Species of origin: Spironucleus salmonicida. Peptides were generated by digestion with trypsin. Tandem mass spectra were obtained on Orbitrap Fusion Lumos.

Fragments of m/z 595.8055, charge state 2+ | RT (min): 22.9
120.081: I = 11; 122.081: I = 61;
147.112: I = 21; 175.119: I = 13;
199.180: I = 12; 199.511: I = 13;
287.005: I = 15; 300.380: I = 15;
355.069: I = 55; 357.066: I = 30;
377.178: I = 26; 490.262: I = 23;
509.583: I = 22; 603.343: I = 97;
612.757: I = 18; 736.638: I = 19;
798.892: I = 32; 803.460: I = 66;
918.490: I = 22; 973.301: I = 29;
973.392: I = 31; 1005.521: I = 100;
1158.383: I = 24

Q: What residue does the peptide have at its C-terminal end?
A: Arginine, i.e. R.

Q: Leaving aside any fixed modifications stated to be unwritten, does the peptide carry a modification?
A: No reportable modification.

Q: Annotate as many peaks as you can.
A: 175.119: y1 | 377.178: y3 | 490.262: y4 | 603.343: y5 | 803.460: y7 | 918.490: y8 | 1005.521: y9

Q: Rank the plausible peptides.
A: ANSDSILLSDR (high)

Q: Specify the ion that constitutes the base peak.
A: That's y9 at m/z 1005.521, in other words the last 9 residues (SDSILLSDR), charge 1+.

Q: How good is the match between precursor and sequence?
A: Computed m/z 595.8042, giving +2.2 ppm error.

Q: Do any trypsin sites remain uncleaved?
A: Count: 0.

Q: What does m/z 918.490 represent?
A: That peak, m/z 918.490, is y8: the last 8 residues (DSILLSDR), charge 1+.